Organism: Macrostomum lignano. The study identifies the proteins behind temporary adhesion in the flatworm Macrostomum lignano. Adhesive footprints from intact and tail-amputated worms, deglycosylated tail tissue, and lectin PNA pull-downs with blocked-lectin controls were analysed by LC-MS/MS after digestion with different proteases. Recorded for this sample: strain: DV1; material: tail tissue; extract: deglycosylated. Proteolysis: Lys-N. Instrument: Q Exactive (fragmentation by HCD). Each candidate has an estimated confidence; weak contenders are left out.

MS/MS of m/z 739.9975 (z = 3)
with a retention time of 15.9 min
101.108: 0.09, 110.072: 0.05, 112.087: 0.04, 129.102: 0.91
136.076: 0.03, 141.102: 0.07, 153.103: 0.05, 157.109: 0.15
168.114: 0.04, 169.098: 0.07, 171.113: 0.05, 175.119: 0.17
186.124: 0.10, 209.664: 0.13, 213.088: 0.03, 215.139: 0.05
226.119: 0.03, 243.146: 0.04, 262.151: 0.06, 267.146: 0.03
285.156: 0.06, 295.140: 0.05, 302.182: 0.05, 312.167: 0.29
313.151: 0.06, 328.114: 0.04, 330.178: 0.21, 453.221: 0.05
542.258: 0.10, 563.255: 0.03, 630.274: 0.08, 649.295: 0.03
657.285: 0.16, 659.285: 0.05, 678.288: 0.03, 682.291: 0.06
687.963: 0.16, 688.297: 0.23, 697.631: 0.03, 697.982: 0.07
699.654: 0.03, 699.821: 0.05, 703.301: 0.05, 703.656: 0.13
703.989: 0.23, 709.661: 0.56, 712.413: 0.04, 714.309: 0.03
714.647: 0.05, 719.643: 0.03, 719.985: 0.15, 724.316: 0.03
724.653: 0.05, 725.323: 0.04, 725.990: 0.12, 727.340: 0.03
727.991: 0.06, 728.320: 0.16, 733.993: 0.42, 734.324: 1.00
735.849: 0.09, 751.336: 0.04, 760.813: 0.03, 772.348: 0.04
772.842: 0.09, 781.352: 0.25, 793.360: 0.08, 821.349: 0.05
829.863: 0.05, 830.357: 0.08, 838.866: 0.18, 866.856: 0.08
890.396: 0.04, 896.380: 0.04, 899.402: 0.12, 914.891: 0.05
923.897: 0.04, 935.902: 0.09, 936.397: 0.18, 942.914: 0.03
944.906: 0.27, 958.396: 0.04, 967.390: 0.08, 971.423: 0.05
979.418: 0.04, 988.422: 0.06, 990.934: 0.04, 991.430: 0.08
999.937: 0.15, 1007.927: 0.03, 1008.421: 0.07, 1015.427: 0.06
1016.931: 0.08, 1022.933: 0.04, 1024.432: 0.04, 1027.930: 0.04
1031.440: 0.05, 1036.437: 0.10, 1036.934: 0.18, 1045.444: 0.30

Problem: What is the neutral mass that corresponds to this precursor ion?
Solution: 2216.971 Da, found by subtracting 1.00728 from the m/z and multiplying the difference by 3.

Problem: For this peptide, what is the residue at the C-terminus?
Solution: It is arginine (R).

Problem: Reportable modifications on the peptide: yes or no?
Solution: The answer is yes: carbamidomethylation on C14 and carbamidomethylation on C17.

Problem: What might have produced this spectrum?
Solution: KGGSPDDYTTAGSC[Carbamidomethyl]SRC[Carbamidomethyl]RSR
How sure: 0.99

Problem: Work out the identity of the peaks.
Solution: precursor-NH3+++ 734.324; precursor-H2O+++ 733.993; y19++ 1045.444; b4-H2O 312.167; y16++ 944.906; y13++ 781.352; b4 330.178; y14++ 838.866; y19-NH3++ 1036.934; y16-NH3++ 936.397; y1 175.119; b7 657.285; y1-H2O 157.109; y19-H2O++ 1036.437; b2 186.124; b6 542.258; a1 101.108; y13-NH3++ 772.842; y16-H2O++ 935.902; y14-NH3++ 830.357; y18++ 1016.931; b2-NH3 169.098; y18-NH3++ 1008.421; y17++ 988.422; y2 262.151; b4-NH3 313.151; y14-H2O++ 829.863; a4 302.182; y17+++ 659.285; y12++ 699.821; b3 243.146; imm. R-NH3 112.087; int. PDD 328.114; y13-H2O++ 772.348; y17-H2O++ 979.418; b2-H2O 168.114; y15++ 896.380; b3-NH3 226.119; int. PD 213.088; y11++ 649.295; y18+++ 678.288; y9++ 563.255; imm. Y 136.076; y18-H2O++ 1007.927